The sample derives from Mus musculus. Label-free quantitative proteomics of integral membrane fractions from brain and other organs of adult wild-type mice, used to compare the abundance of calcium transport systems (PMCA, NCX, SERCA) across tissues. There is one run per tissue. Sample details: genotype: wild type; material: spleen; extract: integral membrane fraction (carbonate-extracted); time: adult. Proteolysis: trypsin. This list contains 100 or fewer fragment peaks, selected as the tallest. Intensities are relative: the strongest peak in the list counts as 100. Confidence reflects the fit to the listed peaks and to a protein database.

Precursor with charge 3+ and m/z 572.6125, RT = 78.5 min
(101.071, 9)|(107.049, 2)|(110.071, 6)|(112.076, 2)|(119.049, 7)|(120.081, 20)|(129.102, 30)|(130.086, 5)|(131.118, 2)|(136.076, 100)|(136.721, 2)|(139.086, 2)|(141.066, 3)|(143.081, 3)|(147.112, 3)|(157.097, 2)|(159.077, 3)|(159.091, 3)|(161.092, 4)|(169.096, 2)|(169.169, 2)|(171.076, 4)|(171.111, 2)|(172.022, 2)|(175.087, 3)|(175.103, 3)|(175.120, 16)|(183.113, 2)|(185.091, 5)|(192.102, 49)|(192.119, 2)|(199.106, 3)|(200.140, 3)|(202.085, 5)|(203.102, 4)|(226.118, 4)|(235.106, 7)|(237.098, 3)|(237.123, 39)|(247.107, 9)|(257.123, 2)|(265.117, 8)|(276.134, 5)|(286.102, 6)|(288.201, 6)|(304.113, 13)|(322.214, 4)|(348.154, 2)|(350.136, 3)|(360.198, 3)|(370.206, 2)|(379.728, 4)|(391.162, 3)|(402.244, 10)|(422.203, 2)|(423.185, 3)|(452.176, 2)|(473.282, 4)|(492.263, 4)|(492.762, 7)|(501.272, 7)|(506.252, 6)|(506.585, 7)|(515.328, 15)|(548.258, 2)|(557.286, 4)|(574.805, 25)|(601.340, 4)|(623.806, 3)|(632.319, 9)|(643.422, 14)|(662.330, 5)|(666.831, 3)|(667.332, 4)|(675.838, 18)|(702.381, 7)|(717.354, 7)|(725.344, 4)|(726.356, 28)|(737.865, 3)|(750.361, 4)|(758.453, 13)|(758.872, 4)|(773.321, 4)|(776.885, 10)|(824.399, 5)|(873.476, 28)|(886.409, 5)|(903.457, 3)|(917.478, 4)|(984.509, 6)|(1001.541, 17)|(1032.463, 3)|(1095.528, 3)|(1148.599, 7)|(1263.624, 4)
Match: YTTSDFQDDKLNIR
Match confidence: 0.99
Theoretical neutral mass: 1714.8162 Da
Precursor error: -0.3 ppm
Protein: Calcium-activated chloride channel regulator 3A-1 (Clca3a1, Q9QX15)
Protein positions: 540-553
Organism: Mus musculus
Neutral mass: 1714.816 Da
Fragment assignments: 101.071 Imm-Q, 120.081 Imm-F, 136.076 Imm-Y, 175.120 y(1), 185.091 int(TT-H2O), 203.102 int(TT), 237.123 a(2), 247.107 b(2)-H2O, 265.117 b(2), 276.134 int(FQ), 286.102 int(TSD-H2O), 288.201 y(2), 304.113 int(TSD), 322.214 y(5)++, 348.154 b(3)-H2O, 350.136 int(SDF), 379.728 y(6)++, 391.162 int(DFQ), 402.244 y(3), 492.263 y(8)-H2O++, 492.762 y(8)-NH3++, 501.272 y(8)++, 515.328 y(4), 574.805 y(9)++, 623.806 y(10)-NH3++, 632.319 y(10)++, 643.422 y(5), 666.831 y(11)-H2O++, 667.332 y(11)-H2O++ isotope, 675.838 y(11)++, 717.354 y(12)-H2O++, 726.356 y(12)++, 758.453 y(6), 776.885 y(13)++, 873.476 y(7), 984.509 y(8)-NH3, 1001.541 y(8), 1148.599 y(9), 1263.624 y(10)